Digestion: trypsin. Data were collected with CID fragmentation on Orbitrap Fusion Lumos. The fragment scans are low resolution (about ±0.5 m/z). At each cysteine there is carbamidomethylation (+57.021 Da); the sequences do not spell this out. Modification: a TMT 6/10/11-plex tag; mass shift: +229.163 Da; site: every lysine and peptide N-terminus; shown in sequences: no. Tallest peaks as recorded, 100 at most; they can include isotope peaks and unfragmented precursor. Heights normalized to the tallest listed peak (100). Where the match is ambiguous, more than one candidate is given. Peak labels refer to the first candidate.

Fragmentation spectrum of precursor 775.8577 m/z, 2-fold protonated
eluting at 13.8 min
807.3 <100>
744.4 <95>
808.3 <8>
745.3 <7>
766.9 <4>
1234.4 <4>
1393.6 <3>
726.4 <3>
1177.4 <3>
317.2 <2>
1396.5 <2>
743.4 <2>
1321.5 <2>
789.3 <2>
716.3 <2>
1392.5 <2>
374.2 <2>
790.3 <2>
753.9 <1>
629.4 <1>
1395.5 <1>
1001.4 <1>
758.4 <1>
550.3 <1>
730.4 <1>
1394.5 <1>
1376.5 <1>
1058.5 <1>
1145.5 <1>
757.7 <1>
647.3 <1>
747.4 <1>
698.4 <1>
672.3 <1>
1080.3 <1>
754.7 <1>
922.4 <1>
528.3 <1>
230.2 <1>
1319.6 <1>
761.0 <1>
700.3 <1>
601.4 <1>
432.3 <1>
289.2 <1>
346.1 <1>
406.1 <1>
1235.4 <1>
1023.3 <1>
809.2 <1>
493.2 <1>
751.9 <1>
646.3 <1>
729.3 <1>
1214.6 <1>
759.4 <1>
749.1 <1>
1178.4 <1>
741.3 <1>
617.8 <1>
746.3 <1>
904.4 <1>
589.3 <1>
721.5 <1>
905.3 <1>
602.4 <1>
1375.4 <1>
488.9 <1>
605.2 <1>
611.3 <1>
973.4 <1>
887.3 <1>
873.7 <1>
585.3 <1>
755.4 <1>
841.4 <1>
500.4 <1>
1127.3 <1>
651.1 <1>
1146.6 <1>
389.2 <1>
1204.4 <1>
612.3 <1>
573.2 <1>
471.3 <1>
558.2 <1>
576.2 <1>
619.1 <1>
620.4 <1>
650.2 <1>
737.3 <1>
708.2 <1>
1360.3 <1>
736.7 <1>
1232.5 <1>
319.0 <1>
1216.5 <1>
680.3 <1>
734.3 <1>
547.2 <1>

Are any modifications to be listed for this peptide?
Modifications to report: none.

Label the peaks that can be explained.
y8 = 807.3, y12 = 1177.4, y13 = 1234.4, b1 = 317.2, b6 = 744.4, b6-H2O = 726.4, prec-H2O²⁺ = 766.9, b6 13C = 745.3, y8 13C = 808.3, y12 13C = 1178.4, y13 13C = 1235.4

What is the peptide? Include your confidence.
1. SGPGTDPCGSSSGR (99%)

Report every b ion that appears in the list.
b1 and b6.